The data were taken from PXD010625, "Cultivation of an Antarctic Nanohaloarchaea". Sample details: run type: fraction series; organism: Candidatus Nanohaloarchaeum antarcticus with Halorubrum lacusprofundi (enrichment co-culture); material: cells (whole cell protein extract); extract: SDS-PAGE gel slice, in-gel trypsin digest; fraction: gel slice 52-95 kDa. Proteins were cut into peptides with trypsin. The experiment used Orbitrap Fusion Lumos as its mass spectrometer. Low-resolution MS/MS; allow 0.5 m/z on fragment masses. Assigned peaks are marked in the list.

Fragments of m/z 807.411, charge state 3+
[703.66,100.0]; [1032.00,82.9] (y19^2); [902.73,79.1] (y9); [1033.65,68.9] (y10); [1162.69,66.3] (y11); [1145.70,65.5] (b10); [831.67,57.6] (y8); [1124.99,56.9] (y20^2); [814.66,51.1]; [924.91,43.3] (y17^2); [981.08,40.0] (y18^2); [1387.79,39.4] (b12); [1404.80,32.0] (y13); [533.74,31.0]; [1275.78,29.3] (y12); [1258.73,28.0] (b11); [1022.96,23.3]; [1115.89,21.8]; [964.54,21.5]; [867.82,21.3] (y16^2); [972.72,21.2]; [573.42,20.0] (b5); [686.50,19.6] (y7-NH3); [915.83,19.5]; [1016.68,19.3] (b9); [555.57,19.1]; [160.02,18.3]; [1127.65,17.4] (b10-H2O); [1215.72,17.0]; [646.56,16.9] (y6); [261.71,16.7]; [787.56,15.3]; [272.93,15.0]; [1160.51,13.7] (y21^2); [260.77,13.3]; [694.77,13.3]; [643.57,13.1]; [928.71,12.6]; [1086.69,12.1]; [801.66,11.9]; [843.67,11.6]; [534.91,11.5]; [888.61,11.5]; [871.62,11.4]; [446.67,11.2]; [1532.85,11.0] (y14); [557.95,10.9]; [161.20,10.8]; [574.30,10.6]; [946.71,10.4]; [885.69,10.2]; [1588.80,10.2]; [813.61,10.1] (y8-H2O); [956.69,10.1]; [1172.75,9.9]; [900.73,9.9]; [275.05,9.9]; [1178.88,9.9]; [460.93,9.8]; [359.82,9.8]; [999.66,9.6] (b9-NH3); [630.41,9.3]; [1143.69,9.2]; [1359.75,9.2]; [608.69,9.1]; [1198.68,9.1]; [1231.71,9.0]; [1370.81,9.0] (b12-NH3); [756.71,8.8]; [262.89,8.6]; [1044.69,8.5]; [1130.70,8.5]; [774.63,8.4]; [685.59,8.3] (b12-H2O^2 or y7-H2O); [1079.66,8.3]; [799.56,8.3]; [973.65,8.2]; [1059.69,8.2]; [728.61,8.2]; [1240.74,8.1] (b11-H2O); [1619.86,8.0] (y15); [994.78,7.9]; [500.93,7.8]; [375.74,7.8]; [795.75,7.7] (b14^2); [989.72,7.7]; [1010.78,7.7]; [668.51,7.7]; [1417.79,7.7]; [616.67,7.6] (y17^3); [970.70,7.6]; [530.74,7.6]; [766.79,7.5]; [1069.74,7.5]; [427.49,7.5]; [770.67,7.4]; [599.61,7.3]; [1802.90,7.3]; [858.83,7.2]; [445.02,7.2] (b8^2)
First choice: TAWTLNNSKEIEMAQGLSADIK, probability 99%
Calculated mass: 2419.2053 Da
Share of listed intensity explained: 50%
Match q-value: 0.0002
Observed mass: 2419.211 Da